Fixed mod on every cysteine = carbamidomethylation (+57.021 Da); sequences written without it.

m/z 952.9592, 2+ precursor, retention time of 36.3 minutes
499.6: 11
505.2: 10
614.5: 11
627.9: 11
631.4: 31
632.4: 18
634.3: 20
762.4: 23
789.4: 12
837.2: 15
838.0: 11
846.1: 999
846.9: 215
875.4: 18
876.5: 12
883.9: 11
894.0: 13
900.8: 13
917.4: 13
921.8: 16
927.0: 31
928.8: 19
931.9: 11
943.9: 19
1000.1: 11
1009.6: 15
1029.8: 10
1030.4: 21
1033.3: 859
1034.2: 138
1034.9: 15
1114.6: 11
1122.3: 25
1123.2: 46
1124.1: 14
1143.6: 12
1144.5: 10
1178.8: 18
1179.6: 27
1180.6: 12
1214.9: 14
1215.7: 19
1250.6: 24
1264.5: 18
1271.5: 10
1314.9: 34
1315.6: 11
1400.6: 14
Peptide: DVPGCLM(+15.99)QILQETQEK
Probability: 99%
Calculated mass: 1903.9019 Da
Error: +1.0 ppm
Bonds covered: 3 of 15
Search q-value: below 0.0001
Neutral mass: 1903.904 Da
Residues the ladder does not order: D1-V2, P3-I9, Q11-K16
Fragment assignments: 762.4 y6, 846.1 y14 2+, 1030.4 b9

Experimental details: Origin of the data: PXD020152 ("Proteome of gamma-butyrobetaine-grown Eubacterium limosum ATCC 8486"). The sample material stems from Eubacterium limosum. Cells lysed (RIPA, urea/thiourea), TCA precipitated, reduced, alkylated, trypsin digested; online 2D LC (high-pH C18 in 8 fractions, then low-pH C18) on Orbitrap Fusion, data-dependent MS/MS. The sample: strain: ATCC 8486; genome: CP019962.1; material: cells; treatment: gamma-butyrobetaine as growth substrate; dose: 50 mM; medium: defined anaerobic low salt medium. Proteins were digested with trypsin. The experiment used Orbitrap Fusion as its mass spectrometer. Fragment masses are of low resolution, good to about 0.5 m/z.